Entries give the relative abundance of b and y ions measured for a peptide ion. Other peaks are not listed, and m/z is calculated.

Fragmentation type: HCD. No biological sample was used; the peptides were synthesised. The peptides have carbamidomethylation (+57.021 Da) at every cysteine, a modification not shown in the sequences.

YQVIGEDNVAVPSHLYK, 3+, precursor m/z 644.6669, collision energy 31
1) 147.113 / 728 y1
2) 292.129 / 5552 b2
3) 310.176 / 473 y2
4) 372.706 / 1991 y6++
5) 391.198 / 2406 b3
6) 422.240 / 305 y7++
7) 423.260 / 342 y3
8) 504.282 / 679 b4
9) 560.319 / 540 y4
10) 561.303 / 217 b5
11) 647.351 / 385 y5
12) 686.349 / 146 y12++
13) 690.346 / 436 b6
14) 714.859 / 634 y13++
15) 744.404 / 10000 y6
16) 771.402 / 769 y14++
17) 805.373 / 578 b7
18) 811.912 / 244 b15++
19) 820.936 / 671 y15++
20) 843.472 / 2224 y7
21) 914.509 / 4270 y8
22) 919.416 / 1838 b8
23) 1013.578 / 356 y9
24) 1018.484 / 445 b9
25) 1089.521 / 305 b10
26) 1127.621 / 214 y10
27) 1242.648 / 204 y11
28) 1428.712 / 312 y13

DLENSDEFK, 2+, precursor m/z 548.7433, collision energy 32
1) 147.113 / 2001 y1
2) 229.118 / 5854 b2
3) 294.181 / 3335 y2
4) 358.161 / 715 b3
5) 423.224 / 1197 y3
6) 538.251 / 1157 y4
7) 625.283 / 3101 y5
8) 739.326 / 6826 y6
9) 868.368 / 10000 y7

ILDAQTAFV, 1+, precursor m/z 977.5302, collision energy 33
1) 227.175 / 4089 b2
2) 265.155 / 2139 y2
3) 342.202 / 10000 b3
4) 413.239 / 3669 b4
5) 541.298 / 1511 b5
6) 642.346 / 1242 b6
7) 713.383 / 765 b7

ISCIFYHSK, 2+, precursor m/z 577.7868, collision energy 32
1) 147.113 / 10000 y1
2) 201.123 / 5645 b2
3) 234.145 / 7368 y2
4) 521.245 / 1510 y8++
5) 921.429 / 2878 b7
6) 1008.461 / 2876 b8

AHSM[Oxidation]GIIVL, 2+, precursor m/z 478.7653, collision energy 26
1) 132.102 / 2585 y1
2) 209.103 / 129 b2
3) 231.170 / 3174 y2
4) 296.135 / 91 b3
5) 307.142 / 1405 b6++
6) 344.254 / 109 y3
7) 363.684 / 1094 b7++
8) 413.218 / 234 b8++
9) 443.171 / 129 b4
10) 500.192 / 374 b5
11) 613.276 / 5225 b6
12) 726.360 / 10000 b7
13) 825.429 / 2896 b8

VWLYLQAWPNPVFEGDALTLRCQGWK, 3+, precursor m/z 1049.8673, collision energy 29
1) 147.113 / 327 y1
2) 286.155 / 5967 b2
3) 333.192 / 598 y2
4) 399.239 / 4023 b3
5) 562.302 / 1293 b4
6) 675.386 / 659 b5
7) 803.445 / 518 b6
8) 834.404 / 380 y6
9) 874.482 / 1135 b7
10) 938.972 / 2168 y16++
11) 947.488 / 424 y7
12) 995.994 / 521 y17++
13) 1044.520 / 10000 y18++
14) 1048.536 / 456 y8
15) 1060.562 / 541 b8
16) 1137.560 / 3098 y19++
17) 1173.078 / 1427 y20++
18) 1232.657 / 1088 y10
19) 1237.108 / 1168 y21++
20) 1271.657 / 392 b10
21) 1293.650 / 776 y22++
22) 1375.181 / 442 y23++
23) 1404.705 / 732 y12
24) 1680.816 / 406 y14